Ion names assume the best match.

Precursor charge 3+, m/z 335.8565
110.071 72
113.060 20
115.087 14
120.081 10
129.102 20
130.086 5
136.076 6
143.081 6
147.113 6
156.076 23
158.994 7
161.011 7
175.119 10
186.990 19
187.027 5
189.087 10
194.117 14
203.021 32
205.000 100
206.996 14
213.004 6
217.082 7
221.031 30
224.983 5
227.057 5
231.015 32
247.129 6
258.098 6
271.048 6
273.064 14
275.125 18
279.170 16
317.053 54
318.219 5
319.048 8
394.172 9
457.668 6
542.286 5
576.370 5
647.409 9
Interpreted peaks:
y1 +K	147.113
y5	576.370
y6 +A	647.409
b2 +AA	143.081
y1-H2O	129.102
y1-NH3	130.086
a2	115.087
Putative peptide: AASEATSLKK
P(correct): 90%
Chemical formula: C42H76N12O16
Monoisotopic mass: 1004.5502 Da
Mass error: -2.5 ppm
Intensity explained: 10%
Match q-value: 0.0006
Measured neutral mass: 1004.548 Da
Stretches of unproven order: S3-E4, T6-K9

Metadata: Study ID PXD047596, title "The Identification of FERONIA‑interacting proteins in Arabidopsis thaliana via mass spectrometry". Source organism: Arabidopsis thaliana. Enzyme used for proteolysis: trypsin. Spectra were acquired by HCD fragmentation; the instrument was Q Exactive HF-X.